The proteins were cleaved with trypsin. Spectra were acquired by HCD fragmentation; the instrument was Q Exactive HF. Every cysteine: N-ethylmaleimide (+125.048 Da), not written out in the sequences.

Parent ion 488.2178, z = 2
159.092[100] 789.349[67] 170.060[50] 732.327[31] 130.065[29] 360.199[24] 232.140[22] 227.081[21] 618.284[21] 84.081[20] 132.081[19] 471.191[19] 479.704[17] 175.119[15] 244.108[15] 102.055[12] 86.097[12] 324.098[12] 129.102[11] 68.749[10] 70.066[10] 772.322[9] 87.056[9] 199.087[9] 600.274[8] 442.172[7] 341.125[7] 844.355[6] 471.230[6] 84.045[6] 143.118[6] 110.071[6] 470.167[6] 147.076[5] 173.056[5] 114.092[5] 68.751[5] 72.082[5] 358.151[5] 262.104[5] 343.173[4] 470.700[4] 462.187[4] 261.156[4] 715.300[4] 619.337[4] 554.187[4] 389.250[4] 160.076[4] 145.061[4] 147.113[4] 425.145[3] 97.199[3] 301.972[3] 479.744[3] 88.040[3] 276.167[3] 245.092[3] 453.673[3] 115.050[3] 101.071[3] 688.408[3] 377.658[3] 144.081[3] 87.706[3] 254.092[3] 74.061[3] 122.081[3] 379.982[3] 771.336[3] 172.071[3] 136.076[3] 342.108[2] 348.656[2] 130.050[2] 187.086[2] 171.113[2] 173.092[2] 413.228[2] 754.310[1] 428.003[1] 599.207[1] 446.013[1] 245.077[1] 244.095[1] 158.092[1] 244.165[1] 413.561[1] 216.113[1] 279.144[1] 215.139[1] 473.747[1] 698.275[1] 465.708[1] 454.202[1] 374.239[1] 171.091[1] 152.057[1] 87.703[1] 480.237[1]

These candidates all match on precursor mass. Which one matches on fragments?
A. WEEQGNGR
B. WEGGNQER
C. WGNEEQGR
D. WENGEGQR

The answer is C. Ion types: b and y; matched: 3 for A, 2 for B, 8 for C and 3 for D.

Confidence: high
Marked peaks: 84.045 imm E-H2O, 87.056 imm N, 101.071 imm Q, 102.055 imm E, 158.092 y1-NH3, 159.092 imm W, 172.071 int(GN), 175.119 y1, 216.113 a2, 232.140 y2, 244.095 int(NE), 244.108 b2, 341.125 b3-NH3, 343.173 y3-NH3, 358.151 b3, 360.199 y3, 470.167 b4-NH3, 471.230 y4-H2O, 479.704 p-NH3²⁺, 599.207 b5-NH3, 600.274 y5-H2O, 618.284 y5, 715.300 y6-NH3, 732.327 y6, 771.336 y7-H2O, 772.322 y7-NH3, 789.349 y7